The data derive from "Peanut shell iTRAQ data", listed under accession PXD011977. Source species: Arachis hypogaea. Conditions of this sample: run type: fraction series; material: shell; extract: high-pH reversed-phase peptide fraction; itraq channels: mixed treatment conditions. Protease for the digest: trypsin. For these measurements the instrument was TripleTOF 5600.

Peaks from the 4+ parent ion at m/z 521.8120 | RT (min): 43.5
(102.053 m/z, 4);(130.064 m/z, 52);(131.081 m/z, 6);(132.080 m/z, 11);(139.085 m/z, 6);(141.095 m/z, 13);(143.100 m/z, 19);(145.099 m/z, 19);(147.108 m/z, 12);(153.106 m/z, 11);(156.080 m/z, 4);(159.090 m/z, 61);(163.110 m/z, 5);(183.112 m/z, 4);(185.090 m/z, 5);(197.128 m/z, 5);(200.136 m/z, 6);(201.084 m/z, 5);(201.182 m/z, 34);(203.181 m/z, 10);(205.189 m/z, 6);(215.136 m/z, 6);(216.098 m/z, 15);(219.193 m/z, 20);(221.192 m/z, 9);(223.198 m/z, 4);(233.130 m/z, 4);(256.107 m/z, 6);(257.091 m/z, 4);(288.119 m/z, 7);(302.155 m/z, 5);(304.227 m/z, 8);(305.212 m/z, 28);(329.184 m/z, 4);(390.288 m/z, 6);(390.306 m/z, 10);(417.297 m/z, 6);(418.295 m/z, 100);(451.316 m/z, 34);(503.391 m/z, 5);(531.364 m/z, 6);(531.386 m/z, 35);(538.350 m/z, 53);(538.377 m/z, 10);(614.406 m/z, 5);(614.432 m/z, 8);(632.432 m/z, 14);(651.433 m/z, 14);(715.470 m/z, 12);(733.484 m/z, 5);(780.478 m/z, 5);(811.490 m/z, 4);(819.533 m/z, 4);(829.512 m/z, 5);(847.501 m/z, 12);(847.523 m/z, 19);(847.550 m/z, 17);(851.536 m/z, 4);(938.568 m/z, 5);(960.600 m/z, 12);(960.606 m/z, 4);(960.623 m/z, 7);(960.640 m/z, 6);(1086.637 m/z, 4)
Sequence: (+304.21)-ILTTNLWSAELSK(+304.21) 65%; else (+304.21)-IITTNIWSAELSK(+304.21) 30%
The I/L forms fit the peaks equally well.
Measured neutral mass: 2083.219 Da
Fragment matches (top candidate):
  418.295 b1
  159.090 imm. W
  538.350 y2
  531.386 b2
  451.316 y1
  305.212 whole tag
  847.523 b5
  216.098 int TN
  632.432 b3
  651.433 y3
  715.470 b4-H2O
  390.306 a1
  288.119 int SAE
  614.406 b3-H2O
  733.484 b4
  829.512 b5-H2O
  503.391 a2
  780.478 y4
  960.606 b6
  329.184 int TNL